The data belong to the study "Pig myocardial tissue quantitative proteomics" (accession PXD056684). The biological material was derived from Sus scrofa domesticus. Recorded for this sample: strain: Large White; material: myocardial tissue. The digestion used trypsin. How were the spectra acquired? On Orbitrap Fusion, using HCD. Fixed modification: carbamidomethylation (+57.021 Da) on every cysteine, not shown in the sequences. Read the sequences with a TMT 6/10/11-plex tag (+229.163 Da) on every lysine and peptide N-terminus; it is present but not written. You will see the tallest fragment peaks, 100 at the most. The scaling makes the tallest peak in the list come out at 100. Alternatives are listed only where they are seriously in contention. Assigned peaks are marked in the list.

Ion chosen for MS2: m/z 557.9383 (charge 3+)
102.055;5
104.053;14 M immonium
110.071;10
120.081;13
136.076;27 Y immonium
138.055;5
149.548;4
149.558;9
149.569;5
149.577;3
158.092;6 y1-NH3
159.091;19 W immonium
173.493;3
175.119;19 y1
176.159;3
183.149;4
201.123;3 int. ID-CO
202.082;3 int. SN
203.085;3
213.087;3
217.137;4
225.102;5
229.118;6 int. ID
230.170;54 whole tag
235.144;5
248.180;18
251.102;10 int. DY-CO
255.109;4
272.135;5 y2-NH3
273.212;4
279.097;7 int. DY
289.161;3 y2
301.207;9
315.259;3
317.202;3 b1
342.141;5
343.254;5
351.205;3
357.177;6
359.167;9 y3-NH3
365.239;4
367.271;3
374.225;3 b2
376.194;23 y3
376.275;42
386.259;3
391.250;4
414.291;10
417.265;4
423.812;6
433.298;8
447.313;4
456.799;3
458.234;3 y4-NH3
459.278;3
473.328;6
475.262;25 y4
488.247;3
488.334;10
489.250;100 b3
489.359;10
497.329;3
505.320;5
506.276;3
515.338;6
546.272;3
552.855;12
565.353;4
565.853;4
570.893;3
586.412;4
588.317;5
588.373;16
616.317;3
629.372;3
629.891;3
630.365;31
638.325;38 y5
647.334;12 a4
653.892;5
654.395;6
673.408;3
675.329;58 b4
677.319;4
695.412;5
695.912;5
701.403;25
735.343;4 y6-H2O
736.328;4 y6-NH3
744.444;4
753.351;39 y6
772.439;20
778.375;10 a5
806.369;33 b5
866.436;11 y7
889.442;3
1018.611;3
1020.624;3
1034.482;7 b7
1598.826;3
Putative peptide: SGDWMIDYVSNR 0.99
Chemical formula: C70[13C]4H111N18[15N]O23S
Precursor mass error: +0.3 ppm
Bonds covered: 11 of 11
Measured neutral mass: 1670.793 Da
Order not fixed by the main ion series: none